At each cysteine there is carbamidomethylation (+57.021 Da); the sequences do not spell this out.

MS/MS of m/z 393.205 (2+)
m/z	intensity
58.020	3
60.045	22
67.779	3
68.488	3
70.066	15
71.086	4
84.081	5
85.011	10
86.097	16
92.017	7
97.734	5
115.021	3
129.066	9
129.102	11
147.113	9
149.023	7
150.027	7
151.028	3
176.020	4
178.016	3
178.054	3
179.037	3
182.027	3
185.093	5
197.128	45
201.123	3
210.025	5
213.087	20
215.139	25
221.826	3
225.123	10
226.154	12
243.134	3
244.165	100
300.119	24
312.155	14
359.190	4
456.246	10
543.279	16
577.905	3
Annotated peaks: 147.113 -> y1+; 244.165 -> y2+; 359.190 -> y3+; 456.246 -> y4+; 543.279 -> y5+; 243.134 -> b2+; 129.102 -> y1-H2O+; 226.154 -> y2-H2O+; 225.123 -> b2-H2O+; 312.155 -> b3-H2O+; 215.139 -> a2+; 185.093 -> int. SP; 201.123 -> int. IS; 213.087 -> int. PD; 300.119 -> int. SPD; 60.045 -> imm S; 70.066 -> imm P; 84.081 -> imm K-NH3; 86.097 -> imm L/I
Putative peptide: EISPDPK
Conf.: 0.99
Modified residues: none
Chemical formula: C34H56N8O13
Monoisotopic mass: 784.3967 Da
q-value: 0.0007
Neutral mass: 784.395 Da
Order not fixed by the main ion series: E1-I2

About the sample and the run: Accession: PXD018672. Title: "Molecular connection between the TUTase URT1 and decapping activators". Organism: Arabidopsis thaliana. The sample was digested using trypsin.